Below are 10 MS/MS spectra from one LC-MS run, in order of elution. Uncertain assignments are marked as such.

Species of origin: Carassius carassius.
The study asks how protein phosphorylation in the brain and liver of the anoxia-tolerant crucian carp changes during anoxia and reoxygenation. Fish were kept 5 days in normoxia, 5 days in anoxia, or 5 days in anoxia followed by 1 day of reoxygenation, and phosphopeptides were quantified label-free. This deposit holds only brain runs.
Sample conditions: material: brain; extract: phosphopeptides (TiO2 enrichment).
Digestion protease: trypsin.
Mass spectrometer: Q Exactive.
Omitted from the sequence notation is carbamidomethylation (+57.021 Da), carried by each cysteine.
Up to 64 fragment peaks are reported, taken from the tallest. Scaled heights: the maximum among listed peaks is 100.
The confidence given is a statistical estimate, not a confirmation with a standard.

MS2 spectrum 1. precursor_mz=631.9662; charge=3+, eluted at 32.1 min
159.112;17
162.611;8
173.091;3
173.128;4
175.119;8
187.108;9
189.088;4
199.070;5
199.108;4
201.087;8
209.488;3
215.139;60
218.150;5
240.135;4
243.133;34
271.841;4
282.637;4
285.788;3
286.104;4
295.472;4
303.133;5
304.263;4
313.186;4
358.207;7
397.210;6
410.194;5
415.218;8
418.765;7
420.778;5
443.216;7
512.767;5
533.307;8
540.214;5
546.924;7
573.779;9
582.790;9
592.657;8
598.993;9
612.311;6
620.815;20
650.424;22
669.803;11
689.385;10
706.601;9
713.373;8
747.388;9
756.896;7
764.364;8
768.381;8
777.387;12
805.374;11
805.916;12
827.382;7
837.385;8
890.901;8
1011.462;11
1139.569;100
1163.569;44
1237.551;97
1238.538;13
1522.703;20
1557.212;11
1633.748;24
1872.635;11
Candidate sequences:
* IEEALTPESSPSKS[Phospho]PNK [probable]
* IEEALTPESSPS[Phospho]KSPNK [unlikely]
Localization is not certain.
Molecular formula: C77H129N20O33P
Peaks accounted for (first sequence): internal EA-CO (173.09), internal TP (199.11), internal EA (201.09), a(2) (215.14), b(2) (243.13), internal PSK (313.19), y(3) (358.21), y(7)-H2O²⁺ (410.19), a(4) (415.22), b(4) (443.22), y(12)-H3PO4²⁺ (620.82), y(12)²⁺ (669.80), b(15)-H3PO4²⁺ (768.38), y(15)-H3PO4²⁺ (777.39), y(7) (837.39), y(16)²⁺ (890.90), y(9) (1011.46), y(11)-H3PO4 (1139.57), y(11) (1237.55), y(14) (1522.70), b(15) (1633.75)

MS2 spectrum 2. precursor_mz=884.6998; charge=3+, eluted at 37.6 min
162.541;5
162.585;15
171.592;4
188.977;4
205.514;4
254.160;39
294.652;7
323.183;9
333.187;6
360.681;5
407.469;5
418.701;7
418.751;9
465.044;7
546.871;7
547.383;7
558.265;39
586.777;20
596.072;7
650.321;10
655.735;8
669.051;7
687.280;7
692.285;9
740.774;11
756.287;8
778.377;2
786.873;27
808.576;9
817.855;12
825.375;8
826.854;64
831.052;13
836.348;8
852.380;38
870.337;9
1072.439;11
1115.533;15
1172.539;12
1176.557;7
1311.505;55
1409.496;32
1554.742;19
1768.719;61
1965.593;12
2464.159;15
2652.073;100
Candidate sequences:
* [Acetyl]-ADRDSGS[Phospho]EHGGFAAGPGPM[Oxidation]QQGAASR [unlikely]
* [Acetyl]-ADRDS[Phospho]GSEHGGFAAGPGPM[Oxidation]QQGAASR [unlikely]
Localization is not certain.
Peaks accounted for (first sequence): y(3) (333.19), y(11)²⁺ (558.27), y(12)²⁺ (586.78), b(14)²⁺ (740.77), y(11) (1115.53), y(12) (1172.54), b(13) (1409.50), parent (2652.07)

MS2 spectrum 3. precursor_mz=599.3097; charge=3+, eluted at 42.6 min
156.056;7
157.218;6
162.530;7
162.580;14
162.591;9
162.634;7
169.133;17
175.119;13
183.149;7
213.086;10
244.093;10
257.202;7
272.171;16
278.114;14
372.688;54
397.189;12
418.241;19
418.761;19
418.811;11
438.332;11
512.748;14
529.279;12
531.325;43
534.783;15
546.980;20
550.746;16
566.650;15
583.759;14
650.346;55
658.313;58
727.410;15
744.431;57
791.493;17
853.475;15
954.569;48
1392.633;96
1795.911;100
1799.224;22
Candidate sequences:
* LMHRHS[Phospho]PLNVLGSVR [probable]
Molecular formula: C74H127N26O22PS
Peaks accounted for: y(1) (175.12), b(6)-H3PO4²⁺ (372.69), y(4) (418.24), y(5) (531.33), b(9)-H3PO4²⁺ (534.78), parent-H3PO4³⁺ (566.65), b(9)²⁺ (583.76), b(5)-NH3 (658.31), y(7)-NH3 (727.41), y(7) (744.43), y(9) (954.57), parent (1795.91)

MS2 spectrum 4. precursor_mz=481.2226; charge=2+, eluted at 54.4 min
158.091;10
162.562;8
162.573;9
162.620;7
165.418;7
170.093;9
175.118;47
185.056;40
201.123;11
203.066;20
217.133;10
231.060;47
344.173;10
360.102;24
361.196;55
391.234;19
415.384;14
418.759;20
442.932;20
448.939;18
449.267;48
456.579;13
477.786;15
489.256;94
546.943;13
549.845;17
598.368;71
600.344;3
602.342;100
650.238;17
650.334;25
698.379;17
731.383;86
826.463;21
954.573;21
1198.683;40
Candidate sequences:
* DDEIQWR [confident]
Molecular formula: C41H60N12O15
Peaks accounted for: y(1)-NH3 (158.09), y(1) (175.12), a(2) (203.07), b(2) (231.06), y(2)-NH3 (344.17), b(3) (360.10), y(2) (361.20), y(3) (489.26), y(4) (602.34), y(5) (731.38)

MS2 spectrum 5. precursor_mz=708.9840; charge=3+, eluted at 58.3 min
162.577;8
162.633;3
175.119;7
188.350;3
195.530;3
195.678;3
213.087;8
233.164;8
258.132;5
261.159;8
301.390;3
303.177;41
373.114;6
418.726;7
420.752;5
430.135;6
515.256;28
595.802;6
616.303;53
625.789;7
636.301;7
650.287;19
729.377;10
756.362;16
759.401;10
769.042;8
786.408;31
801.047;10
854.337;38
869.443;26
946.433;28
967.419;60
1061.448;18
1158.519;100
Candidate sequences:
* STRS[Phospho]VENLPDCGITPDQR [possible]
* S[Phospho]TRSVENLPDCGITPDQR [unlikely]
* ST[Phospho]RSVENLPDCGITPDQR [unlikely]
Localization is not certain.
Peaks accounted for (first sequence): y(1) (175.12), internal PD (213.09), y(4)²⁺ (258.13), y(2) (303.18), internal PDC (373.11), internal PDCG (430.14), y(4) (515.26), y(5) (616.30), y(11)²⁺ (636.30), b(7)-H3PO4 (756.36), y(7) (786.41), b(7) (854.34), b(8)-H3PO4 (869.44), y(8) (946.43), b(8) (967.42), y(10) (1158.52)

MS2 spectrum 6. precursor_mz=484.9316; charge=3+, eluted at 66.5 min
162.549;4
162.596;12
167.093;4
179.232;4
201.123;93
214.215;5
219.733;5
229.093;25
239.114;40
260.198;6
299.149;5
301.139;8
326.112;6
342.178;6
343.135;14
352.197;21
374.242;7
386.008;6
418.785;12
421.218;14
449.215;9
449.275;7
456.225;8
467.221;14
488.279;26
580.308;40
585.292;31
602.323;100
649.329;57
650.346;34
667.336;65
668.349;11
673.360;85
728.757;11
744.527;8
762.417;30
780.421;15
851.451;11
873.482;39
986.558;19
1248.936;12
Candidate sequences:
* DLTHLSLANNNIK [confident]
Molecular formula: C62H105N19O21
Peaks accounted for: a(2) (201.12), internal NN (229.09), internal TH (239.11), y(2) (260.20), internal NNI (342.18), internal NNN (343.14), internal LTH (352.20), y(3) (374.24), b(4)-H2O (449.22), b(4) (467.22), y(4) (488.28), b(5) (580.31), y(5)-NH3 (585.29), y(5) (602.32), b(6)-H2O (649.33), b(6) (667.34), y(6) (673.36), b(7)-H2O (762.42), b(7) (780.42), b(8) (851.45), y(8) (873.48), y(9) (986.56)

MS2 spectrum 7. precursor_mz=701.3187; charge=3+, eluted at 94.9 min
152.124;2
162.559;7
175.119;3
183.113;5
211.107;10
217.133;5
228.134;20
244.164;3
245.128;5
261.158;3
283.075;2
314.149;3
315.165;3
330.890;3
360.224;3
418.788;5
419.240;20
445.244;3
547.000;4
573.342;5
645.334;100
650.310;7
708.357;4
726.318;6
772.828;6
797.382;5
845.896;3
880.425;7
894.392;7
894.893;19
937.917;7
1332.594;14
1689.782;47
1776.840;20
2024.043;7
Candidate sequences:
* LNSPFLSKQS[Phospho]CDPEPFR [likely]
* LNSPFLS[Phospho]KQSCDPEPFR [unlikely]
Localization is not certain.
Peaks accounted for (first sequence): y(1) (175.12), b(2)-NH3 (211.11), internal PF-CO (217.13), b(2) (228.13), internal PF (245.13), internal FL (261.16), b(3) (315.17), y(3) (419.24), internal SPFL (445.24), internal PFLSK (573.34), y(5) (645.33), y(14)²⁺ (894.39), y(15)²⁺ (937.92), y(11)-H3PO4 (1332.59), y(14)-H3PO4 (1689.78), y(15)-H3PO4 (1776.84)

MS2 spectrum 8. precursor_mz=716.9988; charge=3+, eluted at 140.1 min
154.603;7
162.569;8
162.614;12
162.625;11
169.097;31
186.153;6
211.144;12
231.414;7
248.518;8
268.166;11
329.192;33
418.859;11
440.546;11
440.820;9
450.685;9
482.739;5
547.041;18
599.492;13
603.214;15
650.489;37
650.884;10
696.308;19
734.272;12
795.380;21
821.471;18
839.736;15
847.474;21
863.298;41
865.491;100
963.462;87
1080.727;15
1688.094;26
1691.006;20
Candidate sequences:
* DQCAQMEPLLPAVVTS[Phospho]PGR [likely]
* DQCAQMEPLLPAVVT[Phospho]SPGR [unlikely]
Localization is not certain.
Peaks accounted for (first sequence): internal PA (169.10), internal PL (211.14), internal PAV (268.17), y(3) (329.19), b(5) (603.21), y(6) (696.31), b(6) (734.27), y(7) (795.38), b(7) (863.30), y(9)-H3PO4 (865.49), y(9) (963.46)

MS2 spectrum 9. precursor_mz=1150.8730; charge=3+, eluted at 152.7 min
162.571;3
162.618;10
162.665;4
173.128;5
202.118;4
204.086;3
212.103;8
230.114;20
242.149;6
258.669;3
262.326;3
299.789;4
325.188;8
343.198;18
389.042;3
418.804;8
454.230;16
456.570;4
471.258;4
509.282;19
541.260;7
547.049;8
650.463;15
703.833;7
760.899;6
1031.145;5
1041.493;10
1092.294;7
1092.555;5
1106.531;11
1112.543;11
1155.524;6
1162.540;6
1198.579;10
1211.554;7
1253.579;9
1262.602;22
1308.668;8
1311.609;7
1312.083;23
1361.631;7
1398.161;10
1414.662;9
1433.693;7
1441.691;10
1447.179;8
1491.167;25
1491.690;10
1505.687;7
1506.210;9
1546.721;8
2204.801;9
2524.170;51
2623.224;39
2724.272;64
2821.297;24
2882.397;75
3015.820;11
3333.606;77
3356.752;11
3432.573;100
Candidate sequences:
* QTLQSATVEAIEAIETDEDGEAIRGFS[Phospho]PQHK [probable]
Molecular formula: C143H229N40O57P
Peaks accounted for: a(2) (202.12), b(2)-H2O (212.10), b(2) (230.11), internal LQ (242.15), b(3)-H2O (325.19), b(3) (343.20), b(4)-NH3 (454.23), b(4) (471.26), y(4) (509.28), b(5)-NH3 (541.26), y(12)²⁺ (703.83), y(19)-H3PO4²⁺ (1041.49), y(21)²⁺ (1211.55), y(23)-H3PO4²⁺ (1262.60), y(27)-H3PO4²⁺ (1441.69), y(26)²⁺ (1447.18), y(27)-H3PO4 (2882.40)

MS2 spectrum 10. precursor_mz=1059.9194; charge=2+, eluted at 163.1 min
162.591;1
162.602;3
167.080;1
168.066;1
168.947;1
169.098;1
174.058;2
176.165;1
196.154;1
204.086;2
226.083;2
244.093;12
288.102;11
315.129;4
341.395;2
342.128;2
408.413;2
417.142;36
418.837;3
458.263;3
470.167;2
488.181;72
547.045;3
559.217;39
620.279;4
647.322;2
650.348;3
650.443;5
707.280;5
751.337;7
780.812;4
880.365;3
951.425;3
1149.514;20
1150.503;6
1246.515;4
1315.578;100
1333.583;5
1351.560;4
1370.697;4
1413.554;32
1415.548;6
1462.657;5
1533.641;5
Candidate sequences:
* [Acetyl]-MNEAAFPS[Phospho]PTAEMAEMNR [confident]
Molecular formula: C84H132N23O33PS3
Peaks accounted for: b(1) (174.06), internal NE-H2O (226.08), internal NE (244.09), b(2) (288.10), internal NEA (315.13), b(3) (417.14), b(4)-H2O (470.17), b(4) (488.18), b(5) (559.22), y(5) (620.28), y(12)²⁺ (707.28), y(13)²⁺ (780.81), y(7) (880.37), y(10) (1149.51), y(12)-H3PO4 (1315.58), y(12) (1413.55), y(13)-H3PO4 (1462.66)